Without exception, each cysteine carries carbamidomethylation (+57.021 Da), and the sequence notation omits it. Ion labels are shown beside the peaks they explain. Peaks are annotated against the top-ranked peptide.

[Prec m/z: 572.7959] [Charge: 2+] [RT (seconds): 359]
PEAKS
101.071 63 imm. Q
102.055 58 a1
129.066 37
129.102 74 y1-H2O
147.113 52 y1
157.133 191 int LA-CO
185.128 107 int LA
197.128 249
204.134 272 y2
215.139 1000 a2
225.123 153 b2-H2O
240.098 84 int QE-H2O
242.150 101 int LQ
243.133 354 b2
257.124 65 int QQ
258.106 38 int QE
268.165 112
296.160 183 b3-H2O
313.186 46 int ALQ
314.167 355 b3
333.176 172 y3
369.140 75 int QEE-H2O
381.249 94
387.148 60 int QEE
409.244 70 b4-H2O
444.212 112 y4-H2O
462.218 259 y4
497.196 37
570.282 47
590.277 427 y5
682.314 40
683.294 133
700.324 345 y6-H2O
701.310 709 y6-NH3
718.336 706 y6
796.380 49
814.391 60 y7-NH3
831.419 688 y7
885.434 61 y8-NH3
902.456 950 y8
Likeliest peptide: ELALQQEEGK - 99%
Chemical formula: C48H81N13O19
Bond coverage: 8 of 9
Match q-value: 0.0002
Residues whose order the peaks leave open: E1-L2

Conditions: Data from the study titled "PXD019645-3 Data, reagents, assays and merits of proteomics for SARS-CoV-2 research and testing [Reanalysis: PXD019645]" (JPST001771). Recorded for this sample: material: cells. Proteolysis: trypsin. Tandem mass spectra were obtained on Orbitrap Fusion Lumos.